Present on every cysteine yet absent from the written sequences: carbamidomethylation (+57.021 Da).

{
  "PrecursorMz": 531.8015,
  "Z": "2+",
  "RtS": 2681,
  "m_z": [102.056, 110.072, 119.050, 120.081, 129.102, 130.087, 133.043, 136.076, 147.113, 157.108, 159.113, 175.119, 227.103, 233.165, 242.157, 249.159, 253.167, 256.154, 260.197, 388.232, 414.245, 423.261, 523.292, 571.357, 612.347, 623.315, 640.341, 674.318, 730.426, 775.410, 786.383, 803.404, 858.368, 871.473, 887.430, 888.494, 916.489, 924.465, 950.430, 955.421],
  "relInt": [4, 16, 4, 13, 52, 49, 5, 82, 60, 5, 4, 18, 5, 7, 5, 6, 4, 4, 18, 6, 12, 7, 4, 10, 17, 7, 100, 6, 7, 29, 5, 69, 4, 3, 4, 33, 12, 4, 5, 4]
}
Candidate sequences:
#1 RIGSPEYIK, 0.99
Molecular formula: C48H79N13O14 | Theoretical neutral mass: 1061.5869 Da | Backbone bonds with an ion: 5 of 8 | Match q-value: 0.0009 | Order not fixed by the main ion series: R1-S4
Marked peaks:
b(6) 640.341
Y immonium 136.076
b(7) 803.404
y(1) 147.113
y(1)-H2O 129.102
y(1)-NH3 130.087
a(8) 888.494
a(7) 775.410
y(2) 260.197
a(6) 612.347
b(8) 916.489
b(4) 414.245
y(3) 423.261
b(6)-NH3 623.315
b(7)-NH3 786.383
internal-PE 227.103
b(2)-NH3 253.167
b(5)²⁺ 256.154
precursor-NH3²⁺ 523.292
E immonium 102.056

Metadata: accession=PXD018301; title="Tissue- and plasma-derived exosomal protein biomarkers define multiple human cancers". Species listed for the study: Homo sapiens and Mus musculus. The digestion used trypsin. The technique used to fragment the peptides was HCD.